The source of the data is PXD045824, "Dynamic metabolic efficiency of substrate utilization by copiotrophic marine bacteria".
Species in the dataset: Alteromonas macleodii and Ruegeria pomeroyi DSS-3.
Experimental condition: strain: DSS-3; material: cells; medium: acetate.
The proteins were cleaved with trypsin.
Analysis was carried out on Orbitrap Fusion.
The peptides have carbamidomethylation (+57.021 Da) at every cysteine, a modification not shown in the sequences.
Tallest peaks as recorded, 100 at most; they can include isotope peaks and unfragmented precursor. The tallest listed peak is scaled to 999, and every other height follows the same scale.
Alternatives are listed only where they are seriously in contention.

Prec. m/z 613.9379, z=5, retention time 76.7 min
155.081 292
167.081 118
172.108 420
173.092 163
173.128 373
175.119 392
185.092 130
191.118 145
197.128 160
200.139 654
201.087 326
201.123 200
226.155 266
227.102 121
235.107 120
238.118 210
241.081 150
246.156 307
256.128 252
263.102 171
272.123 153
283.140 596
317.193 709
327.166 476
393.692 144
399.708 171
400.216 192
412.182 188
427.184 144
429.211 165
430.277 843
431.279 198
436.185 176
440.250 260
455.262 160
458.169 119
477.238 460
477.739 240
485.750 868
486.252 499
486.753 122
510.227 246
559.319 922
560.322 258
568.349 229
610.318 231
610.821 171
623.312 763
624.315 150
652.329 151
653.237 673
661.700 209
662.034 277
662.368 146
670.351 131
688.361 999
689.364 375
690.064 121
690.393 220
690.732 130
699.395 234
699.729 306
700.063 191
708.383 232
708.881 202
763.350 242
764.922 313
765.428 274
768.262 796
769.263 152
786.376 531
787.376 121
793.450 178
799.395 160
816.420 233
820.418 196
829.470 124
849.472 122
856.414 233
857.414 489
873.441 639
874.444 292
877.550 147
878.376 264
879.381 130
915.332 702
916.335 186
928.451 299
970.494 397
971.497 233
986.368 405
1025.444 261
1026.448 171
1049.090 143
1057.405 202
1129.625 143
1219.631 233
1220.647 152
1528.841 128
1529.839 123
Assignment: AEAKPAPKPEAEPVLKPSAALPGQEELAAR [confident, 99%]
Mods: none
Backbone bonds with an ion: 17 of 29
Protein: NADH:ubiquinone oxidoreductase 41 kD complex I subunit (nuoE, Q5LPR9)
Organism: Ruegeria pomeroyi
Identified fragments: 175.119 y1 | 246.156 y2 | 317.193 y3 | 430.277 y4 | 559.319 y5 | 688.361 y6 | 816.420 y7 | 873.441 y8 | 970.494 y9 | 485.750 y9++ | 201.087 b2 | 272.123 b3 | 400.216 b4 | 793.450 b8 | 1219.631 b12 | 610.318 b12++ | 708.383 b14++ | 1528.841 b15 | 764.922 b15++ | 661.700 b20+++ | 699.395 b21+++ | 670.351 y6-H2O | 799.395 y7-NH3 | 399.708 y7-H2O++ | 856.414 y8-NH3 | 477.238 y9-NH3++ | 173.092 a2 | 155.081 PG internal | 167.081 PS-H2O internal | 185.092 PS internal | 197.128 PV internal | 200.139 AK internal | 226.155 KP internal | 227.102 PE internal | 238.118 PSA-H2O internal | 256.128 PSA internal | 283.140 PGQ internal | 327.166 PSAA internal | 412.182 PGQE internal | 427.184 PEAE internal | 440.250 PSAAL internal | 652.329 PKPEAE internal | 431.279 y4 M+1 | 477.739 y9-NH3++ M+1 | 486.252 y9++ M+1 | 486.753 y9++ M+2 | 560.322 y5 M+1 | 610.821 b12++ M+1 | 662.034 b20+++ M+1 | 662.368 b20+++ M+2 | 689.364 y6 M+1 | 699.729 b21+++ M+1 | 700.063 b21+++ M+2 | 708.881 b14++ M+1 | 765.428 b15++ M+1 | 874.444 y8 M+1 | 971.497 y9 M+1 | 1529.839 b15 M+1
Probable second peptide in the scan: AHATEIYAAFDGCCEK, charge 3, m/z 614.93; its peaks: 436.185 y3 | 510.227 b5 | 623.312 b6 | 653.237 y5 | 768.262 y6 | 786.376 b7 | 857.414 b8 | 915.332 y7 | 928.451 b9 | 986.368 y8 | 1057.405 y9